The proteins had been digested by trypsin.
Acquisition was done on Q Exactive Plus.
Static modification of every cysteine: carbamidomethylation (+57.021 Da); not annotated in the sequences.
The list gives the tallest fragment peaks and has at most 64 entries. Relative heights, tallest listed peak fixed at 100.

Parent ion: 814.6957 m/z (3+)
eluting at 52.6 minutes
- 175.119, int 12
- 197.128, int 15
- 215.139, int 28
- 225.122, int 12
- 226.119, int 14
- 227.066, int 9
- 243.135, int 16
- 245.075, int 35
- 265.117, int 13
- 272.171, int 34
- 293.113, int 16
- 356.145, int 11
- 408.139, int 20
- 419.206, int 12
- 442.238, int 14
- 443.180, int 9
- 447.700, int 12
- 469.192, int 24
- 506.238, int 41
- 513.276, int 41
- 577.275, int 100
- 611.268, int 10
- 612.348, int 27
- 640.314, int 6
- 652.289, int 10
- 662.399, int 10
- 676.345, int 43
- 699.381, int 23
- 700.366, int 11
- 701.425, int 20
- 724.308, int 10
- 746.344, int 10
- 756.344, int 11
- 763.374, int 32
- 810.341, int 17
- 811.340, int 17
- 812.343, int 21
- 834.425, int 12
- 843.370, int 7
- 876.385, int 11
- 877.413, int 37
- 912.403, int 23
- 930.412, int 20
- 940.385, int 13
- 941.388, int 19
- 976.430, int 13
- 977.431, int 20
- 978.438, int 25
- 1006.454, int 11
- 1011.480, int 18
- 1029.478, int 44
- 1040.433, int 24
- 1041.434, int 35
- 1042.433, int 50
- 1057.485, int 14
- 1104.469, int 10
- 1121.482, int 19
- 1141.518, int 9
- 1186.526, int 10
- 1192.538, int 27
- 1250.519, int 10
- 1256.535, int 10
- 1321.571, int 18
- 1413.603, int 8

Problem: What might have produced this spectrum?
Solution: ASNKPEESSVYEDENSVASM[Oxidation]PR
Reliability: very high, 99%

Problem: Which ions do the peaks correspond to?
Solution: 175.119 [y1], 272.171 [y2], 419.206 [y3], 506.238 [y4], 577.275 [y5], 676.345 [y6], 763.374 [y7], 877.413 [y8], 1006.454 [y9], 1121.482 [y10], 1250.519 [y11], 1413.603 [y12], 756.344 [b7], 843.370 [b8], 930.412 [b9], 1029.478 [b10], 1192.538 [b11], 1321.571 [b12], 442.238 [y4-CH4SO], 513.276 [y5-CH4SO], 746.344 [y7-NH3], 1057.485 [y10-CH4SO], 1104.469 [y10-NH3], 1186.526 [y11-CH4SO], 912.403 [b9-H2O], 1011.480 [b10-H2O], 652.289 [b12-H2O++], 227.066 [internal-ED-H2O], 245.075 [internal-ED], 265.117 [internal-YE-CO], 293.113 [internal-YE], 356.145 [internal-PEE], 408.139 [internal-YED]